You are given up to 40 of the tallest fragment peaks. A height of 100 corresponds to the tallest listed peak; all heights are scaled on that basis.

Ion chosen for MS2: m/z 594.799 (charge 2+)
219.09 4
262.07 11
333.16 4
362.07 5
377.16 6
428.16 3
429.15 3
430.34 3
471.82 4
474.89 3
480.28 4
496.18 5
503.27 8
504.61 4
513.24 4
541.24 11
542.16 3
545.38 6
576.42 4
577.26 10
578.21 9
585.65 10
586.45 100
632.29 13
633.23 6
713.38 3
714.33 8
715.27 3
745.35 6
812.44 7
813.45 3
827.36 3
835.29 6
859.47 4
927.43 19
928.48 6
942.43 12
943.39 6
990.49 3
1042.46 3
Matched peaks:
* 262.07 = y2
* 377.16 = y3
* 714.33 = y6
* 827.36 = y7
* 942.43 = y8
* 471.82 = y8(2+)
* 545.38 = y9(2+)
* 362.07 = b3
* 576.42 = b5
* 713.38 = b6
* 812.44 = b7
* 927.43 = b8
* 1042.46 = b9
* 219.09 = a2
* 585.65 = p-H2O(2+)
* 715.27 = y6+i
* 813.45 = b7+i
* 928.48 = b8+i
* 943.39 = y8+i
Sequences that fit: {"VFDLTHVN[Deamidated]DK": "99%"}
Mods: deamidation on N8
Theoretical neutral mass: 1187.5823 Da
Explained intensity: 37%
Bond coverage: 9 of 9
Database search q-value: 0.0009
From protein: Kynurenine formamidase (HNR31_000105, A0A7W0BWW4)
Residues: 77-86
Neutral mass: 1187.583 Da
Stretches of unproven order: none

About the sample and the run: This sample is of Thermaerobacillus caldiproteolyticus origin. Recorded for this sample: strain: 1A02591; material: culture supernatant (secretome); medium: casein medium (0.3% casein, 0.2% yeast extract, artificial seawater, pH 7.5); time: 12 h growth at 55°C; extract: TCA/acetone precipitated proteins, trypsin digest; genome: JAEILW000000000. Proteins were subjected to digestion with trypsin. Instrument used: LTQ Orbitrap Elite. Fragmentation used: CID. Fragment tolerance: 0.5 m/z.